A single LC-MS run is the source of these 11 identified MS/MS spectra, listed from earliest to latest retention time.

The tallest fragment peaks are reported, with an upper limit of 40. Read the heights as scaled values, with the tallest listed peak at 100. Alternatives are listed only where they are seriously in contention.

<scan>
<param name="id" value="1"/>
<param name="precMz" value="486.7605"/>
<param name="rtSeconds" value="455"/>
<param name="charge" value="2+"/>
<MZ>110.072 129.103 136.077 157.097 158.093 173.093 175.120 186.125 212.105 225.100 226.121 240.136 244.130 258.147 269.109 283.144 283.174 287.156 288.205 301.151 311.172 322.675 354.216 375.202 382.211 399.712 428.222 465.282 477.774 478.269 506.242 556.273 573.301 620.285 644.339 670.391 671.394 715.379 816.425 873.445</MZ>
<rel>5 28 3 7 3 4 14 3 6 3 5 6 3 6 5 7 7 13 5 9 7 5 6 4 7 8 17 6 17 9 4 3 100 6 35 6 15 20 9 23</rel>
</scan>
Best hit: VGTAAPATER
Estimated confidence: 99%
Error: +2.9 ppm | Protein: LysM domain-containing protein (SAMN02745219_03233, A0A1M6LT31)
Identified fragments: 129.10 [a_2+] | 157.10 [b_2+] | 158.09 [y_1-NH3+] | 173.09 [internal-TA] | 175.12 [y_1+] | 226.12 [internal-TAA-H2O] | 240.14 [b_3-H2O+] | 244.13 [internal-TAA] | 258.15 [b_3+] | 287.16 [y_5++] | 301.15 [internal-GTAA] | 311.17 [b_4-H2O+] | 322.68 [y_6++] | 382.21 [b_5-H2O+] | 399.71 [y_8-H2O++] | 428.22 [y_9-H2O++] | 556.27 [y_5-NH3+] | 573.30 [y_5+] | 644.34 [y_6+] | 715.38 [y_7+] | 816.43 [y_8+] | 873.45 [y_9+]

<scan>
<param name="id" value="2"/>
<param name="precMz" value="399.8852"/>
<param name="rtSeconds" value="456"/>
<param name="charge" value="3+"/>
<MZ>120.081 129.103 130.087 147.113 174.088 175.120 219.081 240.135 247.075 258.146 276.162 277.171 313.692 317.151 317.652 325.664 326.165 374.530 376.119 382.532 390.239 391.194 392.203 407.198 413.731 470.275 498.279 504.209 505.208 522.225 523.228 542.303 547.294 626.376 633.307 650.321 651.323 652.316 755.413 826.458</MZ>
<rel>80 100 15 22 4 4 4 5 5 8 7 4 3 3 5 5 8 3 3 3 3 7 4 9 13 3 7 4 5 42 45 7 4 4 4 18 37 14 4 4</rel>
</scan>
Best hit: NSGIAEKVSHR
Estimated confidence: 90%
Error: +6.3 ppm | Protein: CO-methylating acetyl-CoA synthase corrinoid iron-sulfur protein large subunit (SAMN02745219_00979, A0A1M6DNA6)
Identified fragments: 174.09 [a_2+] | 175.12 [y_1+] | 313.69 [y_5++] | 413.73 [y_7++] | 470.28 [y_8++] | 498.28 [y_4+] | 542.30 [y_10++] | 626.38 [y_5+] | 755.41 [y_6+] | 826.46 [y_7+]

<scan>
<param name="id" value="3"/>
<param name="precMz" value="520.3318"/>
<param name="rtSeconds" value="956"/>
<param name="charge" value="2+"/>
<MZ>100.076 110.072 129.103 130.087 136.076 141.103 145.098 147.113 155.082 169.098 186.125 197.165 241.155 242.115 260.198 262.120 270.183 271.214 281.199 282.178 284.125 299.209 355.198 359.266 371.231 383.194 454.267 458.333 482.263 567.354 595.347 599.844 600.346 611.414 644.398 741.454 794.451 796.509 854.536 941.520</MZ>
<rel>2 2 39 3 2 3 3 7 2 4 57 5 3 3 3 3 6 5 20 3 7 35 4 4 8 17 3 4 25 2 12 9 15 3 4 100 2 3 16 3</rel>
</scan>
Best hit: GKIPADVVIK
Estimated confidence: 99%
Error: +5.1 ppm
Identified fragments: 129.10 [y_1-H2O+] | 130.09 [y_1-NH3+] | 147.11 [y_1+] | 169.10 [b_2-NH3+] | 186.13 [b_2+] | 260.20 [y_2+] | 271.21 [a_3+] | 281.20 [b_3-H2O+] | 284.13 [internal-PAD] | 299.21 [b_3+] | 359.27 [y_3+] | 371.23 [y_7++] | 383.19 [internal-PADV] | 458.33 [y_4+] | 482.26 [internal-PADVV] | 595.35 [internal-PADVVI] | 644.40 [y_6+] | 741.45 [y_7+] | 854.54 [y_8+]

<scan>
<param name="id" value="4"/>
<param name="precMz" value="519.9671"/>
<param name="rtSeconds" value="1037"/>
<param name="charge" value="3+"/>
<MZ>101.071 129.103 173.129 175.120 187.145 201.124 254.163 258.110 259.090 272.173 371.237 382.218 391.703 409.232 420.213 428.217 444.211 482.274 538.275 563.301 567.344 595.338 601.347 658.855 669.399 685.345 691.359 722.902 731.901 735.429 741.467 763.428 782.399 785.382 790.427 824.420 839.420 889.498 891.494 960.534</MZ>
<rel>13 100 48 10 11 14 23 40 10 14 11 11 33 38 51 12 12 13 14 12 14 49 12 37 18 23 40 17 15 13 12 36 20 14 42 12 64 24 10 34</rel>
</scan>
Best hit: LKDAAVAVVQERMK
Estimated confidence: 99%
Error: +5.5 ppm | Protein: Formiminotetrahydrofolate cyclodeaminase (SAMN02745219_02209, A0A1M6I5P9)
Identified fragments: 101.07 [immonium Q] | 129.10 [y_1-H2O+] | 258.11 [internal-DAA] | 482.27 [y_13+++] | 563.30 [y_4+] | 601.35 [y_11++] | 658.86 [y_12++] | 669.40 [b_7+] | 691.36 [y_5+] | 722.90 [y_13++] | 790.43 [y_6+] | 889.50 [y_7+] | 960.53 [y_8+]

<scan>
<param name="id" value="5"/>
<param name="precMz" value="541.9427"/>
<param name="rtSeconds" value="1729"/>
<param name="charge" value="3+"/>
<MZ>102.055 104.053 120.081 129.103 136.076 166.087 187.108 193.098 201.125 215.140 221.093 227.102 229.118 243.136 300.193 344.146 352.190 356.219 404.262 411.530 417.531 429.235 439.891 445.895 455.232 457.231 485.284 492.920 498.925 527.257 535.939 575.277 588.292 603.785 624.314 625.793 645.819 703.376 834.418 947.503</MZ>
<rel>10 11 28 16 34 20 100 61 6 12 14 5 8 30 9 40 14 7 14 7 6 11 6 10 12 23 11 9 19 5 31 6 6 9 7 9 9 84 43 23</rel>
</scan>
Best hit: GYIDDIIMPSDTRK
Estimated confidence: 90%
Error: +5.5 ppm | Protein: Acetyl-CoA carboxylase, carboxyltransferase component (SAMN02745219_00002, A0A1M6A4P3)
Identified fragments: 104.05 [immonium M] | 129.10 [y_1-H2O+] | 136.08 [immonium Y] | 193.10 [a_2+] | 201.13 [internal-ID-CO] | 221.09 [b_2+] | 229.12 [internal-ID] | 344.15 [internal-IDD] | 352.19 [y_6++] | 404.26 [y_3+] | 457.23 [internal-IDDI] | 535.94 [precursor-H2O+++] | 645.82 [y_11++] | 703.38 [y_6+] | 834.42 [y_7+] | 947.50 [y_8+]

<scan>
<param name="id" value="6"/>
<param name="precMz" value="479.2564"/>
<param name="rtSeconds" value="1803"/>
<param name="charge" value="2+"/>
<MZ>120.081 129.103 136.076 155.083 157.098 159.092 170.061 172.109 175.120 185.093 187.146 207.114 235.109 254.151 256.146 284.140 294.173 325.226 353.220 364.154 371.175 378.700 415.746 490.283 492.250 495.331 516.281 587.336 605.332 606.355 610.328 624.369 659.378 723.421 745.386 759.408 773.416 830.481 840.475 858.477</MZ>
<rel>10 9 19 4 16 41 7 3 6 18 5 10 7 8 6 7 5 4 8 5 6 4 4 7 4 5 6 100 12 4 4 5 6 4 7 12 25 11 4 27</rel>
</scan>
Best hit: SPWPAMLR
Estimated confidence: 95%
Error: +8.4 ppm
Identified fragments: 157.10 [a_2+] | 159.09 [immonium W] | 175.12 [y_1+] | 185.09 [b_2+] | 256.15 [internal-PW-CO] | 284.14 [internal-PW] | 294.17 [y_5++] | 371.18 [b_3+] | 378.70 [y_6-NH3++] | 490.28 [y_4+] | 587.34 [y_5+] | 773.42 [y_6+]

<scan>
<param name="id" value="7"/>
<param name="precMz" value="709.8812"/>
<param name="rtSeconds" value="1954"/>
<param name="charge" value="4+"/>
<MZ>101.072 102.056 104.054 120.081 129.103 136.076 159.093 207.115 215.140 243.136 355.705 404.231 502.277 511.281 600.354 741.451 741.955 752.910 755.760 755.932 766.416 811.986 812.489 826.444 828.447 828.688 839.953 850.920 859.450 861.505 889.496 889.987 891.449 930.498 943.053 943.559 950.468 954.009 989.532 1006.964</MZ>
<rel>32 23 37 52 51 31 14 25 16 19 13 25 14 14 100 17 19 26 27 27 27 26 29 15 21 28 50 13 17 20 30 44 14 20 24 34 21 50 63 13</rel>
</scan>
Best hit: IKVHELTPEERQAFVEAMQPVWAK
Estimated confidence: 90%
Error: +7.6 ppm | Protein: C4-dicarboxylate-binding protein DctP (SAMN02745219_01625, A0A1M6G534)
Identified fragments: 101.07 [immonium Q] | 102.06 [immonium E] | 104.05 [immonium M] | 120.08 [immonium F] | 129.10 [y_1-H2O+] | 159.09 [immonium W] | 215.14 [internal-LT] | 243.14 [internal-EL] | 404.23 [y_3+] | 511.28 [b_13+++] | 600.35 [y_5+] | 766.42 [b_13++] | 839.95 [b_14++] | 859.45 [y_7+] | 889.50 [b_15++] | 930.50 [y_8+] | 954.01 [b_16++] | 989.53 [b_17++]

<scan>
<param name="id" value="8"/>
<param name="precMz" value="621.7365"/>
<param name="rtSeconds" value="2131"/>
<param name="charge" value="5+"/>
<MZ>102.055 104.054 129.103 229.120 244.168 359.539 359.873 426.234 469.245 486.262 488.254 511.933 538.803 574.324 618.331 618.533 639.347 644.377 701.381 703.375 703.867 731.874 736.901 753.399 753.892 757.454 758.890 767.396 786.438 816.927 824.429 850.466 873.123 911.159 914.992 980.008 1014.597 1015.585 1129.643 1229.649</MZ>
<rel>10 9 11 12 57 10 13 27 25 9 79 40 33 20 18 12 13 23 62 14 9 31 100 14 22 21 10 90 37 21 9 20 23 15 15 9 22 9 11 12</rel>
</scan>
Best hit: REGVIREVHAEEGAVAGATREALSQIMPK
Estimated confidence: 90%
Error: +8.5 ppm | Protein: Hut operon positive regulatory protein (SAMN02745219_02006, A0A1M6HG62)
Identified fragments: 102.06 [immonium E] | 104.05 [immonium M] | 129.10 [y_1-H2O+] | 229.12 [internal-EV] | 244.17 [y_2+] | 359.54 [b_9+++] | 359.87 [b_9+++ iso1] | 426.23 [b_11+++] | 469.25 [b_12+++] | 488.25 [b_13+++] | 511.93 [b_14+++] | 538.80 [b_9++] | 574.32 [b_10++] | 618.33 [precursor-NH3^5] | 618.53 [precursor-NH3^5 iso1] | 701.38 [y_13++] | 703.38 [y_6+] | 731.87 [b_13++] | 736.90 [y_14++] | 758.89 [b_14-NH3++] | 767.40 [b_14++] | 786.44 [y_15++] | 816.93 [b_15++] | 850.47 [y_17++] | 873.12 [b_25+++] | 914.99 [y_18++] | 1129.64 [b_10-H2O+]

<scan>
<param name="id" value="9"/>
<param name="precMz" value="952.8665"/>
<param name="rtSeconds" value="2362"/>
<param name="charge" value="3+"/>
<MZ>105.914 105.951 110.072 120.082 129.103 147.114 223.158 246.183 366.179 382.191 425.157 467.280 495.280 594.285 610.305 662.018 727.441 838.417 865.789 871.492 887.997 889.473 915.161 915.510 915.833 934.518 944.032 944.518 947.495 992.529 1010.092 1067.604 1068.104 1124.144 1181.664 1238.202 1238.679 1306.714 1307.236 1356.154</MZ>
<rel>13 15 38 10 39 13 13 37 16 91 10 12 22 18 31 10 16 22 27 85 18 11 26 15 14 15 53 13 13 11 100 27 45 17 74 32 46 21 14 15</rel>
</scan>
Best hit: IMHIDIDPAEIGKNVRVDIPLVGDVK
Estimated confidence: 90%
Error: +6.9 ppm | Protein: Acetolactate synthase (SAMN02745219_01104, A0A1M6E5E3)
Identified fragments: 110.07 [immonium H] | 129.10 [y_1-H2O+] | 147.11 [y_1+] | 246.18 [y_2+] | 366.18 [internal-HID] | 382.19 [b_3+] | 467.28 [a_4+] | 495.28 [b_4+] | 610.31 [b_5+] | 727.44 [y_7+] | 838.42 [b_7+] | 871.49 [y_24+++] | 1010.09 [y_19++] | 1067.60 [y_20++] | 1068.10 [y_20++ iso1] | 1124.14 [y_21++] | 1181.66 [y_22++] | 1238.20 [y_23++]

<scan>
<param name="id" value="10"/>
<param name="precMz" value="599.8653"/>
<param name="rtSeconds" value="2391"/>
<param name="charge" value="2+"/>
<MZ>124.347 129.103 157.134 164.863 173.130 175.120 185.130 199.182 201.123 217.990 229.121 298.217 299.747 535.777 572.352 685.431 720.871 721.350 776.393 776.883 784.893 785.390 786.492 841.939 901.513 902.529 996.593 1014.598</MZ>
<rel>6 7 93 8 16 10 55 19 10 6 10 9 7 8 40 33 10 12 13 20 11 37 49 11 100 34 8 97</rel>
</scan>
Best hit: AILDTLNGLIR
Estimated confidence: 99%
Error: +6.6 ppm | Protein: Uncharacterized 2Fe-2 and 4Fe-4S clusters-containing protein, contains DUF4445 domain (SAMN02745219_00701, A0A1M6CJC2)
Identified fragments: 157.13 [a_2+] | 175.12 [y_1+] | 185.13 [b_2+] | 201.12 [internal-LD-CO] | 229.12 [internal-LD] | 298.22 [b_3+] | 572.35 [y_5+] | 685.43 [y_6+] | 786.49 [y_7+] | 901.51 [y_8+] | 996.59 [y_9-H2O+] | 1014.60 [y_9+]

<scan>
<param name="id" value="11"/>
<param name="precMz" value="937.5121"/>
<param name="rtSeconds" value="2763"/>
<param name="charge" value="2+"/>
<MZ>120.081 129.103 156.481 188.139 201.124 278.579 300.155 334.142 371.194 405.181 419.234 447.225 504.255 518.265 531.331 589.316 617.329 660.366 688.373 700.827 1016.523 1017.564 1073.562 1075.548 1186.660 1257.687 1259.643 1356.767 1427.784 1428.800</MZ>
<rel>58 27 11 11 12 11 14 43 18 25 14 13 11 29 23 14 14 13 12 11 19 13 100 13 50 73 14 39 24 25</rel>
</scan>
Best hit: FADIAVALGENIEGLSVR
Estimated confidence: 99%
Error: +8.1 ppm | Protein: Iron-containing alcohol dehydrogenase (GFC01_00315, A0A6N7IMC2)
Identified fragments: 120.08 [immonium F] | 201.12 [internal-LS] | 300.16 [internal-ADI] | 334.14 [b_3+] | 371.19 [internal-ADIA] | 419.23 [a_4+] | 447.23 [b_4+] | 518.27 [b_5+] | 531.33 [y_5+] | 617.33 [b_6+] | 660.37 [y_6+] | 688.37 [b_7+] | 1016.52 [y_9+] | 1073.56 [y_10+] | 1186.66 [y_11+] | 1257.69 [y_12+] | 1356.77 [y_13+] | 1427.78 [y_14+] | 1428.80 [y_14+ iso1]

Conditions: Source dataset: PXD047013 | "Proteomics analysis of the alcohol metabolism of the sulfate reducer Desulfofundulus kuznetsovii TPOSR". The origin of the sample is Desulfofundulus sp. TPOSR. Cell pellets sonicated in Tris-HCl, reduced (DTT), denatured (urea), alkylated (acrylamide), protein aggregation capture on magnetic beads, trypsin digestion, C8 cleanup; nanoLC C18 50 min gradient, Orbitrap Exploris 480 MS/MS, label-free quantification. Sample conditions: strain: TPOSR (DSM 110707); genome: GCF_011393055.1; material: cells; treatment: methanol (20 mM) as electron donor; time: mid-exponential phase. Peptides were generated by digestion with trypsin. The peptide ions were fragmented by HCD; the mass spectrometer was Orbitrap Exploris 480.